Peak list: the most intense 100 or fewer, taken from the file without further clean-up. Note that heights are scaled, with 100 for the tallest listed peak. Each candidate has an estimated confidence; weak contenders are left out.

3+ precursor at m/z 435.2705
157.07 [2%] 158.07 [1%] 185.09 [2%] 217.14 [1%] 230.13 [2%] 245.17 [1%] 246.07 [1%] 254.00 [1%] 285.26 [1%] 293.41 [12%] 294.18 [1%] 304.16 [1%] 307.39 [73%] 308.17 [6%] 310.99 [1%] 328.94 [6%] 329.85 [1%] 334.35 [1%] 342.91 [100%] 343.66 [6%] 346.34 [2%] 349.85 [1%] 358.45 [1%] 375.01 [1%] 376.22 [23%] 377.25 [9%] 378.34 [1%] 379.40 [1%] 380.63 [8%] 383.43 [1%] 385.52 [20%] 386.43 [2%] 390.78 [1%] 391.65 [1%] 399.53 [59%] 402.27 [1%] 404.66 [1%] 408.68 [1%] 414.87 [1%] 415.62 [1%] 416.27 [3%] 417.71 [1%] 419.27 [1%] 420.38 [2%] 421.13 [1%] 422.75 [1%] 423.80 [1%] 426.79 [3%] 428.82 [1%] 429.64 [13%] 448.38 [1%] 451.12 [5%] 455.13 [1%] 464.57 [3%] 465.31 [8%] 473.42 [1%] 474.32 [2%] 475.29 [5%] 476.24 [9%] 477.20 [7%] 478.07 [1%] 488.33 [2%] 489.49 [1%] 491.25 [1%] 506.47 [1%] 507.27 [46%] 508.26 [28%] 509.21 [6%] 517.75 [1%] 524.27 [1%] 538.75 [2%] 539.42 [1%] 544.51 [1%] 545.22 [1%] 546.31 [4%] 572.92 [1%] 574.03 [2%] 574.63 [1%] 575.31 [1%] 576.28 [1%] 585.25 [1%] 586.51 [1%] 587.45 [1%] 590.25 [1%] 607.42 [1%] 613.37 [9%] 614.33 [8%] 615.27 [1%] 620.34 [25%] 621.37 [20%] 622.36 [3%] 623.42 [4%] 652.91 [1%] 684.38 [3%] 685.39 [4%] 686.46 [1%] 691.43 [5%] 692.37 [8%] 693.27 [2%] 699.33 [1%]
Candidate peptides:
1. [+229.1629]-VFHALMK[+229.1629] 98%
PTMs: a TMT 6/10/11-plex tag on the N-terminus and a TMT 6/10/11-plex tag on K7
Matched intensity: 57%
Bond coverage: 6 of 6
From protein: Sacsin (SACS, Q9NZJ4)
Protein's organism: Homo sapiens
Precursor neutral mass: 1302.790 Da
Peak identities:
b3^2	307.39
b4^2	342.91
y1	376.22
b5^2	399.53
b2	476.24
y6^2	488.33
y2	507.27
b3	613.37
y3	620.34
b4	684.38
y4	691.43

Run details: Species sampled: Homo sapiens. Recorded for this sample: run type: fraction series; strain: Jurkat; material: cells; health: T-cell acute lymphoblastic leukemia cell line; time: 4 hours; tmt channels: vehicle (DMSO) x3, ALV1 1 µM, ALV2 1 µM; fraction: 6. The proteins had been digested by trypsin. Measured on Orbitrap Fusion Lumos (CID). Fragments were measured at unit resolution, so match them within 0.5 m/z.